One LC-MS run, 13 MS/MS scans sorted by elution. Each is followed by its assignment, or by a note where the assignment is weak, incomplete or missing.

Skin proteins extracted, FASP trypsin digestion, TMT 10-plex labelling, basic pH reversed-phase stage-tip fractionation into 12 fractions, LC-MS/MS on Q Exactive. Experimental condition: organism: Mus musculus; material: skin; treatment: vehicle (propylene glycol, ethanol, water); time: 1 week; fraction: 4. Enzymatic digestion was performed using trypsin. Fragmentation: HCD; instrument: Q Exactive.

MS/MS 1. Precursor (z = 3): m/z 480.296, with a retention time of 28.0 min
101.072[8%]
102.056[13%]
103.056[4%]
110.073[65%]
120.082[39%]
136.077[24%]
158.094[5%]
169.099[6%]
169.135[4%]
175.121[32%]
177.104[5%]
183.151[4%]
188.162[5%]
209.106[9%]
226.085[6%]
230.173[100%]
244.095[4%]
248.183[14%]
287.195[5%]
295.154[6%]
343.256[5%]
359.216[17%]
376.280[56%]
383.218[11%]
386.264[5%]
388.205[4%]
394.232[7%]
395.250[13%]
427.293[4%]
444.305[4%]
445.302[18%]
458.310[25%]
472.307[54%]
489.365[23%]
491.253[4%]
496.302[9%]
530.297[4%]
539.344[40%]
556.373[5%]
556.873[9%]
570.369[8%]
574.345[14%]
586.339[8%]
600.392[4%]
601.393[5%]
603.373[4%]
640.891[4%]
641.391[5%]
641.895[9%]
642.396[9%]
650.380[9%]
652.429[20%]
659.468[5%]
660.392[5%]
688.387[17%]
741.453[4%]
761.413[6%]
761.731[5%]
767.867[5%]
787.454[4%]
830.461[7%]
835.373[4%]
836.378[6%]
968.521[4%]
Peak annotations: y1 376.28, y2 539.34, y3 652.43, b2 445.30, b3 574.35, b4 688.39, b5 787.45, b5++ 394.23, b2-H2O 427.29, a4 660.39, imm. E 102.06, imm. Y 136.08, intact tag 230.17
Call: SK(tmt)ENVLYK(tmt), 0.90
Monoisotopic mass: 1437.8597 Da
Stretches of unproven order: S1-K2

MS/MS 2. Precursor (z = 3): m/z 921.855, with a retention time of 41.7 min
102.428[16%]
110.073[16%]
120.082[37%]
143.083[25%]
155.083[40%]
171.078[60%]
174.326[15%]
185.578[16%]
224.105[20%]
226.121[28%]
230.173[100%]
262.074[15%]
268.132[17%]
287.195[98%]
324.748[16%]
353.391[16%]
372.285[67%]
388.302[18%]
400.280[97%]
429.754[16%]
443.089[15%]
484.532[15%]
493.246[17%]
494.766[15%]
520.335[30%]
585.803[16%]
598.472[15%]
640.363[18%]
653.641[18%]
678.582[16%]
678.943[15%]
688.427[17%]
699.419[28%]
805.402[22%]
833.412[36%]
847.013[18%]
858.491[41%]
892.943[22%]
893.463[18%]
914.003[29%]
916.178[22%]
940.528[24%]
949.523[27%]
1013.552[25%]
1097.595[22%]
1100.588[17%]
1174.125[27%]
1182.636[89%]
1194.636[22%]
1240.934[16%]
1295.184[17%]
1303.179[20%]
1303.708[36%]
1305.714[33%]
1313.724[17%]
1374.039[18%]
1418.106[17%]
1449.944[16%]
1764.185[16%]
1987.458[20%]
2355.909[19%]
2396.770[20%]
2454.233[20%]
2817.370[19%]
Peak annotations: y3 520.34, y5 688.43, y7 858.49, y7++ 429.75, y12 1313.72, y18++ 914.00, y19++ 949.52, y21++ 1013.55, y23++ 1097.60, y25++ 1182.64, b1 287.20, b2 400.28, b26++ 1194.64, y19-H2O++ 940.53, y25-NH3++ 1174.13, a2 372.29, p-NH3+++ 916.18, internal GPA 226.12, internal P(ox)GP 268.13, intact tag 230.17
Call: (tmt)-GIP(ox)GPAGAAGATGARGLVGEP(ox)GPAGSK(tmt), 0.35

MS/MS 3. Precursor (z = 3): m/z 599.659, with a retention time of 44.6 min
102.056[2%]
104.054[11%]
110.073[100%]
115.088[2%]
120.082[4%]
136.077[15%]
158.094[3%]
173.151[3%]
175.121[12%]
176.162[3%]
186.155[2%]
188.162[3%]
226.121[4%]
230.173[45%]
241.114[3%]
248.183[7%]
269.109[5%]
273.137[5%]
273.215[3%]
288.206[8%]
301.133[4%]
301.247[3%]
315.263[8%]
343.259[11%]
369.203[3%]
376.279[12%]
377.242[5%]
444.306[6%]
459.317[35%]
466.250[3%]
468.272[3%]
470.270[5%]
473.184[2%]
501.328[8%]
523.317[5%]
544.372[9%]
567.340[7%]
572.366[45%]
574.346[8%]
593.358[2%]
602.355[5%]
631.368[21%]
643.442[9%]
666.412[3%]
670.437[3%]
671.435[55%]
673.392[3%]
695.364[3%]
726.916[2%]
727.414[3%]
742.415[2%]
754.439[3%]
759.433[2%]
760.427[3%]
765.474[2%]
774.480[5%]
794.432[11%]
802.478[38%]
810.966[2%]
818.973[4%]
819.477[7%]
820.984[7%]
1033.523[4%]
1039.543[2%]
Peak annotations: y1 376.28, y2 523.32, y4 695.36, b1 343.26, b2 444.31, b3 501.33, b4 572.37, b5 671.44, b6 802.48, b7++ 470.27, y2-CH4SO 459.32, y3-CH4SO 574.35, y4-CH4SO 631.37, y5-CH4SO 794.43, a1 315.26, a4 544.37, a5 643.44, a6 774.48, internal MH-CO 241.11, internal MH 269.11, internal HY-CO 273.14, internal HY 301.13, internal HYGN(deam) 473.18, imm. M 104.05, imm. H 110.07, imm. Y 136.08, intact tag 230.17
Call: (tmt)-LTGAVMHYGN(deam)M(ox)K(tmt), 0.95
Monoisotopic mass: 1795.9367 Da
Stretches of unproven order: G9-N10

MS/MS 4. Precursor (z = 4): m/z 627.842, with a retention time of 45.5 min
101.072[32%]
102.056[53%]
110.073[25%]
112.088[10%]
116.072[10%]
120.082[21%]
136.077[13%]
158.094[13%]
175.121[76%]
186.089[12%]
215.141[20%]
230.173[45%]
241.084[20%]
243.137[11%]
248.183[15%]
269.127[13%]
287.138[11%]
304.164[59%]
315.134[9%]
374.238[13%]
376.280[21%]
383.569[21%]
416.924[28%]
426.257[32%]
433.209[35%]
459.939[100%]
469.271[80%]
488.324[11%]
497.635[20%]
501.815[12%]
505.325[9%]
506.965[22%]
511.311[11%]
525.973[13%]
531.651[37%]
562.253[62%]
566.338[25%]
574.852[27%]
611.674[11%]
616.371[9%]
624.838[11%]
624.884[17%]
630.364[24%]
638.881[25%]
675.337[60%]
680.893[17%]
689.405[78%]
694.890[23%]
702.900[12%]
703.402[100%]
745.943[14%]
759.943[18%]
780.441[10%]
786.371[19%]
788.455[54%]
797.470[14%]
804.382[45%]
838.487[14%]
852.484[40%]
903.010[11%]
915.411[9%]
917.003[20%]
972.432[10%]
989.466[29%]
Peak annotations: y1 175.12, y2 304.16, y3 433.21, y4 562.25, y5 675.34, y6 804.38, y8 989.47, b5++ 574.85, b5+++ 383.57, b6++ 638.88, b6+++ 426.26, b7++ 703.40, b7+++ 469.27, b8++ 759.94, b8+++ 506.97, b9++ 788.46, b9+++ 525.97, b10++ 852.48, b11++ 917.00, b11+++ 611.67, y1-NH3 158.09, y2-NH3 287.14, y6-H2O 786.37, y7-NH3 915.41, y8-NH3 972.43, b4-NH3++ 501.82, b5-NH3++ 566.34, b6-NH3++ 630.36, b7-NH3++ 694.89, internal GQ 186.09, internal EL-CO 215.14, internal EL 243.14, internal GQE 315.13, imm. Q 101.07, imm. E 102.06, imm. R-NH3 112.09, imm. F 120.08, intact tag 230.17
Call: (tmt)-K(tmt)FREEQELGQELEEER with an M+1 precursor, 0.99
Monoisotopic mass: 2506.3069 Da
Stretches of unproven order: K1-E5

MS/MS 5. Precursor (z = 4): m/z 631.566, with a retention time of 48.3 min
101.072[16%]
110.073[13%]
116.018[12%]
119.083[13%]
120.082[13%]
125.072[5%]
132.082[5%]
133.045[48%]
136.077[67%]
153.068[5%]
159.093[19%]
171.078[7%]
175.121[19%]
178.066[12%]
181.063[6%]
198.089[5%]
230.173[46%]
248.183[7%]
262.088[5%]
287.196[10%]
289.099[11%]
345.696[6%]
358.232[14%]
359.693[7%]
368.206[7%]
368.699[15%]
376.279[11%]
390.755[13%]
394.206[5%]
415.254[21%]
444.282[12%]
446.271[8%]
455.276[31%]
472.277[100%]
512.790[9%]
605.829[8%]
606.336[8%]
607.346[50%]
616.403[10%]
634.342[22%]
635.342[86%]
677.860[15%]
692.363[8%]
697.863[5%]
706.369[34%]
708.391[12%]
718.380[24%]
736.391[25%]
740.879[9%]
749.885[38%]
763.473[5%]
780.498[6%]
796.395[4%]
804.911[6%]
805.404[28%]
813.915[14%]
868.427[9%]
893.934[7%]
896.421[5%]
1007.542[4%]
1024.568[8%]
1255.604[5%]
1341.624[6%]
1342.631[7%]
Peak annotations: y1 175.12, y4 780.50, y4++ 390.76, y5++ 455.28, y6 1024.57, y6++ 512.79, y7++ 605.83, y8++ 634.34, y9++ 677.86, y10++ 706.37, y11++ 749.89, y12++ 813.92, y13++ 893.93, b1 287.20, b2 358.23, b3 415.25, b4 472.28, b5 635.34, b6 736.39, b7 896.42, y3-NH3 616.40, y4-NH3 763.47, y5-H2O++ 446.27, y6-NH3 1007.54, y10-NH3++ 697.86, y11-H2O++ 740.88, y12-H2O++ 804.91, y12-NH3++ 805.40, b6-H2O 718.38, a4 444.28, a5 607.35, a6 708.39, a7 868.43, internal TC(cam) 262.09, internal C(cam)Q 289.10, imm. Q 101.07, imm. F 120.08, imm. C(cam) 133.05, imm. Y 136.08, imm. W 159.09, intact tag 230.17, y7++ isotope 606.34
Call: (tmt)-GAGGYTC(cam)QSGSGWDEFTK(tmt)R with an M+1 precursor, 0.99
Monoisotopic mass: 2521.2062 Da
Stretches of unproven order: F16-K18

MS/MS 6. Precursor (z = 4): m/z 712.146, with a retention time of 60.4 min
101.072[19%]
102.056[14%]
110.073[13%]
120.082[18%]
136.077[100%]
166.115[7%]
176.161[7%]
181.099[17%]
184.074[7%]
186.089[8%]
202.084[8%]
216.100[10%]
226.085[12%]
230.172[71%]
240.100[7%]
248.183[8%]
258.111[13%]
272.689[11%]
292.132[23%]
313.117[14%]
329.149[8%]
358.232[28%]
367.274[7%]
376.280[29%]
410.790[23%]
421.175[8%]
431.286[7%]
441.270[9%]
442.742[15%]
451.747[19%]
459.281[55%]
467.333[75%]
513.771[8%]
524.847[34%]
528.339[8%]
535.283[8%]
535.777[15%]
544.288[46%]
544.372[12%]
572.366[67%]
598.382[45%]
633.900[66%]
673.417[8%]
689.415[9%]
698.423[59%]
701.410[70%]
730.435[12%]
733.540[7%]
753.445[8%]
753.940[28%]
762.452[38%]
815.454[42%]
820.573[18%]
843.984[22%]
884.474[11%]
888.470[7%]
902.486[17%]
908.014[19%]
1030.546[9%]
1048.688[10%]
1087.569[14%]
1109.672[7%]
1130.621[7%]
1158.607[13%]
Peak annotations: y1 376.28, y2 733.54, y2++ 367.27, y3 820.57, y3++ 410.79, y4++ 467.33, y5 1048.69, y5++ 524.85, y6++ 598.38, y7++ 633.90, y8++ 698.42, y9++ 762.45, y10++ 843.98, y12++ 908.01, b1 358.23, b2 459.28, b3 572.37, b4 701.41, b5 815.45, b6 902.49, b7 1030.55, b8 1087.57, b9 1158.61, y8-H2O++ 689.42, y9-H2O++ 753.45, y9-NH3++ 753.94, b2-H2O 441.27, b6-H2O 884.47, a2 431.29, a3 544.37, a4 673.42, internal NS-H2O 184.07, internal QG 186.09, internal NS 202.08, internal SQ 216.10, internal QE-H2O 240.10, internal QE 258.11, internal YQ 292.13, internal QEA 329.15, internal YQE 421.18, imm. Q 101.07, imm. E 102.06, imm. F 120.08, imm. Y 136.08, intact tag 230.17
Call: (tmt)-QTIENSQGAYQEAFDISK(tmt)K(tmt) with an M+1 precursor, 0.90
Monoisotopic mass: 2843.5274 Da
Stretches of unproven order: none

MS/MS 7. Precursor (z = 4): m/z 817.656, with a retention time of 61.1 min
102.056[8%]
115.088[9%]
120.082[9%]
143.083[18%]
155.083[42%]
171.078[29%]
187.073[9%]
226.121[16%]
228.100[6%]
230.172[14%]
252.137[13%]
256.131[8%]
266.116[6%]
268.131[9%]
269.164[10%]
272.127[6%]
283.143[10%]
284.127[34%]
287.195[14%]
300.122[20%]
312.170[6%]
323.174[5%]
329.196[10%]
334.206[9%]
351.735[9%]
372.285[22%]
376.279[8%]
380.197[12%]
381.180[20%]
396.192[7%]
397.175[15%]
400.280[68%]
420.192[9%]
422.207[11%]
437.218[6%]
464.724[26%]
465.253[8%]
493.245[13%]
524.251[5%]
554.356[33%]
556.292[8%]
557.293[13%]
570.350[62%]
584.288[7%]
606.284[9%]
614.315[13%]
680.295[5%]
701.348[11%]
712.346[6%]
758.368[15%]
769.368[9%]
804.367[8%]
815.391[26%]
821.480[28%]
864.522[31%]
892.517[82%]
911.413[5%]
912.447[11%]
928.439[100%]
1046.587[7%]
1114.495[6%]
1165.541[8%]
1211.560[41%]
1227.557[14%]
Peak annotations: y3 329.20, y5 557.29, y6 614.32, y7 701.35, y8 758.37, y9 815.39, y10 928.44, y10++ 464.72, y12 1114.50, y13 1211.56, y13++ 606.28, y17++ 804.37, b1 287.20, b2 400.28, b4 570.35, b7 821.48, b8 892.52, b10 1046.59, y3-NH3 312.17, y10-NH3 911.41, a2 372.29, a8 864.52, internal P(ox)G-CO 143.08, internal GP 155.08, internal P(ox)G 171.08, internal GE 187.07, internal PQ 226.12, internal P(ox)GG 228.10, internal GPP 252.14, internal GEP-H2O 266.12, internal P(ox)GP 268.13, internal GPQ 283.14, internal GEP 284.13, internal P(ox)GE 300.12, internal PPGA 323.17, internal PGPQ 380.20, internal QGPP(ox) 396.19, internal PP(ox)GE 397.18, internal P(ox)GPPG 422.21, internal PGPQG 437.22, internal P(ox)GPPGA 493.25, internal PGPQGF 584.29, imm. E 102.06, imm. F 120.08, intact tag 230.17
Call: (tmt)-GLP(ox)GPPGAPGPQGFQGPP(ox)GEPGEP(ox)GGSGPMGPR, 0.60 / (tmt)-GLPGPP(ox)GAPGPQGFQGPP(ox)GEPGEP(ox)GGSGPMGPR, 0.05
Too few site-determining ions to place the modification firmly.

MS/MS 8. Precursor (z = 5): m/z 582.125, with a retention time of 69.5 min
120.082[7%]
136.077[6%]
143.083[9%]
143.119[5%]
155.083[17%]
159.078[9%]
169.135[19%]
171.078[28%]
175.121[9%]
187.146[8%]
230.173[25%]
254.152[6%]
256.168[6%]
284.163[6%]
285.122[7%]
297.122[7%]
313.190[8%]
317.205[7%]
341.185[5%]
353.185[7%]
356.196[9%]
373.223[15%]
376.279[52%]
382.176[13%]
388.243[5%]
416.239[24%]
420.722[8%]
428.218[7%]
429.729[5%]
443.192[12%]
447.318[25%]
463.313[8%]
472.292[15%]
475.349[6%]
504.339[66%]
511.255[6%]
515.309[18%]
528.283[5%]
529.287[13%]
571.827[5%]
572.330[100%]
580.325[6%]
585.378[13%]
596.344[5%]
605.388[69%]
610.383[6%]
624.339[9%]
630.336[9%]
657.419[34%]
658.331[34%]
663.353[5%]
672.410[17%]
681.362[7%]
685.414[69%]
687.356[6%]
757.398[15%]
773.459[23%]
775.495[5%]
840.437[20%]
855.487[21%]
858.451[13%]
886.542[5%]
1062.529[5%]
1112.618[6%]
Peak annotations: y1 376.28, y2 447.32, y3 504.34, y4 605.39, y6 775.50, b2 416.24, b3 515.31, b4 572.33, b5 685.41, b7 855.49, b10 1112.62, y10-H2O++ 571.83, a2 388.24, a5 657.42, internal P(ox)G-CO 143.08, internal GP 155.08, internal GT 159.08, internal P(ox)G 171.08, internal GPV 254.15, internal GLP(ox) 284.16, internal P(ox)GN 285.12, internal GLP(ox)G 341.19, internal PP(ox)GN 382.18, internal P(ox)GLSG 428.22, internal P(ox)GTNG 443.19, intact tag 230.17
Call: (tmt)-GEVGLP(ox)GLSGPVGPP(ox)GNP(ox)GTNGLTGAK(tmt), 0.30

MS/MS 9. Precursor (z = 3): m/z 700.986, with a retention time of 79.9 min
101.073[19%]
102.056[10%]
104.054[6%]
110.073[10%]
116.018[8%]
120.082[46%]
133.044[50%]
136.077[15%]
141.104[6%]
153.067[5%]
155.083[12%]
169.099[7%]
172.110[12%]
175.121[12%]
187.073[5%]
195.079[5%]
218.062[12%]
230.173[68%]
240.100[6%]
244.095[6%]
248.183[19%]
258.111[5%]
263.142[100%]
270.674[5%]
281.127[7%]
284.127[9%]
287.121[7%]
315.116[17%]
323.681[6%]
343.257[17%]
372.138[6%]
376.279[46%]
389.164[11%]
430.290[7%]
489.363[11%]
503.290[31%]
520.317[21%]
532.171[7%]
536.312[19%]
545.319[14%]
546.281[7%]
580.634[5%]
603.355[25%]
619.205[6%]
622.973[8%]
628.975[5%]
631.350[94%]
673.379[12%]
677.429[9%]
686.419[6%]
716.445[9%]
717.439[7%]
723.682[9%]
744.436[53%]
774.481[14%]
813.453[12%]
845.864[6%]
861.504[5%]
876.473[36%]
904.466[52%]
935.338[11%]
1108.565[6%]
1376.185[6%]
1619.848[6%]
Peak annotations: y2 263.14, b1 343.26, b2 503.29, b3 631.35, b4 744.44, b5 904.47, a3 603.36, a4 716.45, a5 876.47, internal C(cam)PG 315.12, internal PGC(cam)G 372.14, internal PGC(cam)GC(cam) 532.17, internal PGC(cam)GC(cam)S 619.21, imm. Q 101.07, imm. F 120.08, imm. C(cam) 133.04, intact tag 230.17
Call: (tmt)-LC(cam)QLC(cam)PGC(cam)GC(cam)SSTQPF, 0.85
Monoisotopic mass: 2099.9100 Da
Stretches of unproven order: P6-Q14, P15-F16

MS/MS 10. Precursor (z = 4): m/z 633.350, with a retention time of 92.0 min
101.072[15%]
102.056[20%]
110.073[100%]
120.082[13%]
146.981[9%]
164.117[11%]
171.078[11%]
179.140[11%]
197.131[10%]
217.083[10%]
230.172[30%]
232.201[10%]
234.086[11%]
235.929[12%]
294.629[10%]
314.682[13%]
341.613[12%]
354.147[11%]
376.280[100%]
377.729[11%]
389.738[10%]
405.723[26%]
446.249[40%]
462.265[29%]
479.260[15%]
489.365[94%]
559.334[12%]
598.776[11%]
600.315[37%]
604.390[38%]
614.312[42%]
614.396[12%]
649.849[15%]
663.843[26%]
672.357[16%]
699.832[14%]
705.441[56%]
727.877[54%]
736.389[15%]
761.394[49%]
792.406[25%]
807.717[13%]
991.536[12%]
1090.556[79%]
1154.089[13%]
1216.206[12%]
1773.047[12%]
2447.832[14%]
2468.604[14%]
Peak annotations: y1 376.28, y2 489.37, y3 604.39, y4 705.44, b2 446.25, b3 559.33, b5 761.39, b8 1090.56, b9++ 614.31, b10++ 663.84, b11++ 727.88, internal TD 217.08, internal TDH 354.15, imm. Q 101.07, imm. E 102.06, imm. H 110.07, intact tag 230.17
Call: (tmt)-TDLSDLTDHVQQLETDLK(tmt) with an M+1 precursor, 0.98
Monoisotopic mass: 2528.3376 Da
Stretches of unproven order: T1-D2, S4-D5, L6-D8, Q12-E14

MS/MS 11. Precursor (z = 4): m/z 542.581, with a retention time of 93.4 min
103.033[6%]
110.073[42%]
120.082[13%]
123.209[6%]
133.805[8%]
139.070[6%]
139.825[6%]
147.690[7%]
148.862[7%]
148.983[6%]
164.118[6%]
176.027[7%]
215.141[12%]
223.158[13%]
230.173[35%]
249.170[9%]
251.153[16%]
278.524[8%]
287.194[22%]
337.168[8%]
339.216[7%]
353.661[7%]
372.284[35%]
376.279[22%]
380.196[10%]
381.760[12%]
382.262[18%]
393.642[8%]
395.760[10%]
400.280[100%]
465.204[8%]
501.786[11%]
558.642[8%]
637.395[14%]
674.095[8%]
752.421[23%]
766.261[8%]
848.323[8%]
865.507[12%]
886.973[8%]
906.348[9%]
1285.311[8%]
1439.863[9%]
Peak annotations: y1 376.28, y3 637.40, y4 752.42, y5 865.51, y6++ 501.79, b1 287.19, b2 400.28, a2 372.28, internal TL 215.14, internal LH-CO 223.16, internal LH 251.15, internal ELH 380.20, imm. H 110.07, imm. F 120.08, intact tag 230.17
Call: (tmt)-GLPPTLLELHLDFNK(tmt) with an M+2 precursor, 0.99
Monoisotopic mass: 2164.2662 Da
Stretches of unproven order: P3-L9, F13-N14

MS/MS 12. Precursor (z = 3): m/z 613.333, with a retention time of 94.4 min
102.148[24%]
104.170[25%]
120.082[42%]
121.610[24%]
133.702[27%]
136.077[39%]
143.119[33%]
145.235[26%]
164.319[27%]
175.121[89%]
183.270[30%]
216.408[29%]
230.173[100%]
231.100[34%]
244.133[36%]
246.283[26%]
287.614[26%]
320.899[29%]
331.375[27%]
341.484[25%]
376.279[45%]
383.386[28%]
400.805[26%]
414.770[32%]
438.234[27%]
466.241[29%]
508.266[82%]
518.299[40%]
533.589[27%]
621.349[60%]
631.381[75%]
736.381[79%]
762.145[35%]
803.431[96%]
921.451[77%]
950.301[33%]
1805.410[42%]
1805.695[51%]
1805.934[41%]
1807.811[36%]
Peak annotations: y1 175.12, y4 518.30, y5 631.38, y7 803.43, b2 508.27, b3 621.35, b4 736.38, b6 921.45, imm. Y 136.08, intact tag 230.17
Call: (tmt)-YDLDQGLGDLLTER with an M+1 precursor, 0.90
Monoisotopic mass: 1835.9468 Da
Stretches of unproven order: Y1-D2, Q5-G6, G8-D9, L11-E13

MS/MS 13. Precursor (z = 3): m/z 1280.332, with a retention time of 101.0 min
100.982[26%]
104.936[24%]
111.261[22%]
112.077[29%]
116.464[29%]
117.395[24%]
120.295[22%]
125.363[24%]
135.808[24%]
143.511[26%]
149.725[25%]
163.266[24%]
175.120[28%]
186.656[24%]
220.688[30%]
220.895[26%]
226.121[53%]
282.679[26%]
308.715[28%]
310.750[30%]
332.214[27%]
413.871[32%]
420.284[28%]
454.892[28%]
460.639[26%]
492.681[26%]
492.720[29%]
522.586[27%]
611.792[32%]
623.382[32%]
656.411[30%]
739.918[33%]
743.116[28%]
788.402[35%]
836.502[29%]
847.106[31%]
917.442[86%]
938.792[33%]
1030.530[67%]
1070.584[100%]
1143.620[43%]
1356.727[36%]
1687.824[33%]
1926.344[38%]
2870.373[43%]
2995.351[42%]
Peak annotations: y1 175.12, y10 1070.58, y14 1356.73, b6 788.40, b7 917.44, b8 1030.53, b9 1143.62, internal GAP 226.12
Call: (tmt)-EGSLGDELLPLGYAEPEPQEGASAGAPSPTLELASR with an M+1 precursor, 0.60